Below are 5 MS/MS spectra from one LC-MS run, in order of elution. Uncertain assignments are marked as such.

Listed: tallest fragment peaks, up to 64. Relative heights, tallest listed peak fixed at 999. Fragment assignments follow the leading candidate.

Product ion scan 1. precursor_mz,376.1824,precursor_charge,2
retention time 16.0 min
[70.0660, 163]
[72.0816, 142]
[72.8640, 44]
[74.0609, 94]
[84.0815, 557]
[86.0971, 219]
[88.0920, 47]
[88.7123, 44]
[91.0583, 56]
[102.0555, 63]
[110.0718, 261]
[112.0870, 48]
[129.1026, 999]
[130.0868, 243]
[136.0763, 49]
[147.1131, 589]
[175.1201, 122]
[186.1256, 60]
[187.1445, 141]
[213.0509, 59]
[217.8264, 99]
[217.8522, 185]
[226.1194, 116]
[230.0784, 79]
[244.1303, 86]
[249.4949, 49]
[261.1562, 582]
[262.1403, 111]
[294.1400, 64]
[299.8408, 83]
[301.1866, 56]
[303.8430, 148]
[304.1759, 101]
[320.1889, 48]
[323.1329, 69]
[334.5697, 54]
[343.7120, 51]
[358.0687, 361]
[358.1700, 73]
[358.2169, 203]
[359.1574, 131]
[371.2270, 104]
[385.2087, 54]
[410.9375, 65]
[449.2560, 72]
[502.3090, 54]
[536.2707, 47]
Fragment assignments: 147.11 y(1) +K | 261.16 y(2) +N | 536.27 y(5) +SST | 129.10 y(1)-H2O | 130.09 y(1)-NH3 | 244.13 y(2)-NH3 | 74.06 a(1) | 84.08 imm. K-NH3
Best hit: TNSSTNK [55%]

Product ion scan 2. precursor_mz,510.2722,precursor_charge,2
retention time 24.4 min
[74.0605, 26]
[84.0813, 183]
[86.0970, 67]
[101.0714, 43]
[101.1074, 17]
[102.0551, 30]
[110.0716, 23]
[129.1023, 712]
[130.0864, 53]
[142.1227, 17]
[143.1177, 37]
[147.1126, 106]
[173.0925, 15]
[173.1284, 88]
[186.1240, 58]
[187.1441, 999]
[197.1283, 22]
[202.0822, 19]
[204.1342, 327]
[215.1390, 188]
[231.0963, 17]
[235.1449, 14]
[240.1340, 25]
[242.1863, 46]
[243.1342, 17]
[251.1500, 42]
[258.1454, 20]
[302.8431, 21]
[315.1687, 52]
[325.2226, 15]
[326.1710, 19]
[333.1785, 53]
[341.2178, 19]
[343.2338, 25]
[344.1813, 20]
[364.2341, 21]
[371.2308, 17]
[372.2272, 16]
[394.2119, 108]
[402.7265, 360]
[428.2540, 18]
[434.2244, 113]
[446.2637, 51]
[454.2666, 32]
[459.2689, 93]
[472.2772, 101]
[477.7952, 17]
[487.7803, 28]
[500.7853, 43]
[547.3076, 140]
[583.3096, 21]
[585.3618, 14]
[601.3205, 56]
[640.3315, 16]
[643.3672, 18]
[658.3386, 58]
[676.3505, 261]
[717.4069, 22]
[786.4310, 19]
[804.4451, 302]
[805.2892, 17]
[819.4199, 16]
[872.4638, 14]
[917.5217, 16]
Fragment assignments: 147.11 y(1) +K | 215.14 b(2) +IT | 344.18 b(3) +E | 472.28 b(4) +K | 658.34 b(6) +AD | 129.10 y(1)-H2O | 130.09 y(1)-NH3 | 197.13 b(2)-H2O | 326.17 b(3)-H2O | 454.27 b(4)-H2O | 640.33 b(6)-H2O | 187.14 a(2) | 315.17 int(KAD) | 74.06 imm. T | 84.08 imm. K-NH3 | 86.10 imm. L/I | 101.11 imm. K | 102.06 imm. E
Best hit: ITEKADTNK [65%]
Likely also present: TLKEITEGK (2+, m/z 509.79): 204.13 y(2) | 333.18 y(3) | 343.23 b(3) | 434.22 y(4) | 547.31 y(5) | 585.36 b(5) | 676.35 y(6) | 804.45 y(7)

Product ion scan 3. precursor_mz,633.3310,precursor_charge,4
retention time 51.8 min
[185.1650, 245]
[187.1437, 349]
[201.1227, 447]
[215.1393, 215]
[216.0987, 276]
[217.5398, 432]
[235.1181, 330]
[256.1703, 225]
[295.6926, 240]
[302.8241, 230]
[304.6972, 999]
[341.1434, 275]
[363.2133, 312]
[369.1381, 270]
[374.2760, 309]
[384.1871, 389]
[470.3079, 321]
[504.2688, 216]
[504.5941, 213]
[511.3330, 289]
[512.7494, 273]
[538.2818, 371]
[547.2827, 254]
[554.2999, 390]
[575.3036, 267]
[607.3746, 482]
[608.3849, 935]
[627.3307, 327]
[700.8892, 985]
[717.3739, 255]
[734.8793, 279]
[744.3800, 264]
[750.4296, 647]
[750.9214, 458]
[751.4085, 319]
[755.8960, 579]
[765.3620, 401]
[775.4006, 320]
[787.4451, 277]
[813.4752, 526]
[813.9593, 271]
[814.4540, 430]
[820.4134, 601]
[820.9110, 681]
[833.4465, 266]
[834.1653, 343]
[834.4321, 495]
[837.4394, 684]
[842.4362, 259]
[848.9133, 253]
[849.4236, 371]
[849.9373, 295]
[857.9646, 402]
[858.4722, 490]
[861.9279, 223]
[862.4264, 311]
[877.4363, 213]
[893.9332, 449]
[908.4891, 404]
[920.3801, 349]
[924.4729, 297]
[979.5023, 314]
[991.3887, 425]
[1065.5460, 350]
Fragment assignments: 700.89 y(12)++ | 750.43 y(13)++ +V | 814.45 y(14)++ +Q | 857.96 y(15)++ +S | 908.49 y(16)++ +T | 369.14 b(3)-H2O | 858.47 y(15)++ 13C
Best hit: EEQSQITSQVTGQIGWRREGIK [60%]

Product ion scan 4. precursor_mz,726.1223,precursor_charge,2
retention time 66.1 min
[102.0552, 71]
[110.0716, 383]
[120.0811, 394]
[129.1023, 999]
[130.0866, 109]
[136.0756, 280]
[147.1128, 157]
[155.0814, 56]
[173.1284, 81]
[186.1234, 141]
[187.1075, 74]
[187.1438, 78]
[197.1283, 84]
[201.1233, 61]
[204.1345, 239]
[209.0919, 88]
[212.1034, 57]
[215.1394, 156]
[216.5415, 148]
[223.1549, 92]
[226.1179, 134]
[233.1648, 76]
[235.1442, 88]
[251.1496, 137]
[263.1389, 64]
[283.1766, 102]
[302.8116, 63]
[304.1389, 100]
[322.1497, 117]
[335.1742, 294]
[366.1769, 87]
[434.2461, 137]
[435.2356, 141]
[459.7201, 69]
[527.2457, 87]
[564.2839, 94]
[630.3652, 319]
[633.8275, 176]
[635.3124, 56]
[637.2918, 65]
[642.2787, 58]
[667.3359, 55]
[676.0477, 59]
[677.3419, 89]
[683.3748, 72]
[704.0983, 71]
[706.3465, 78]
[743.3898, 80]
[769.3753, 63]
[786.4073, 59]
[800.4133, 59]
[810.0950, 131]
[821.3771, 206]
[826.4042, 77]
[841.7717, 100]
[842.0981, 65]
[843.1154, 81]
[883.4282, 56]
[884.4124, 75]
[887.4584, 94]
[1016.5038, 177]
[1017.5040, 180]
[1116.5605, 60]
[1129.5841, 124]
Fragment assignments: none made
Best hit: no reliable match

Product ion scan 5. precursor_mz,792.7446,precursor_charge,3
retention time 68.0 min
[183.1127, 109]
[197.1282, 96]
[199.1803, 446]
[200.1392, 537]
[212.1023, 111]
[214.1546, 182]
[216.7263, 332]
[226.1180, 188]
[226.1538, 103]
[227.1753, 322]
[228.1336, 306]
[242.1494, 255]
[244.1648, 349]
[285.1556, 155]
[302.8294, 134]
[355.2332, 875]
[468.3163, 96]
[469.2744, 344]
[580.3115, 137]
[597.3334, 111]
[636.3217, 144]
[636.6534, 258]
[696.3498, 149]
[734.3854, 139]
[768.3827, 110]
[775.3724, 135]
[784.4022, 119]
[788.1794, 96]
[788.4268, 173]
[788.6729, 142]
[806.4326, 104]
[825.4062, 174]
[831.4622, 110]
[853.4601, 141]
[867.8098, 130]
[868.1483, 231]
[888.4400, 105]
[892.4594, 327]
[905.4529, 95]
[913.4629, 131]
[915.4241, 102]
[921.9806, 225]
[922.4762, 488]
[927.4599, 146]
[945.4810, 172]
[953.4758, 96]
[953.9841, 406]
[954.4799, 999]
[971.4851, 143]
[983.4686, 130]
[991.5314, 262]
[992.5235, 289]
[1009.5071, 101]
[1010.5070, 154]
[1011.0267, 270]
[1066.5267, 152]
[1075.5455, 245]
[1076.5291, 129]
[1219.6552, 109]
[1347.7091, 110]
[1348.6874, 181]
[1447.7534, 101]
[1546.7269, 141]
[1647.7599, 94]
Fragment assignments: 1009.51 y(9) | 1066.53 y(10) +G | 228.13 b(3) +GLG | 285.16 b(4) +G | 768.38 b(9) | 954.48 b(10) +W | 200.14 a(3)
Best hit: GLGGPDAISWISRGFEDSSALLK [45%]
Likely also present: LLQLPNM[+15.9949]TVENIVSAHQPQPK (3+, m/z 791.76): 227.18 b(2) | 244.16 y(2) | 355.23 b(3) | 468.32 b(4) | 469.27 y(4) | 597.33 y(5) | 734.39 y(6) | 892.46 y(8) | 991.53 y(9)

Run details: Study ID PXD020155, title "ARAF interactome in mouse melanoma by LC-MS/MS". Organism: Mus musculus. Recorded for this sample: strain: NRAS-mutated mouse melanoma cells; material: cultured melanoma cells; medium: HAM F-12 with 10% fetal bovine serum; extract: anti-ARAF immunoprecipitation, on-bead tryptic digest. Cleavage enzyme: trypsin. Which instrument and fragmentation? Q Exactive HF-X and HCD.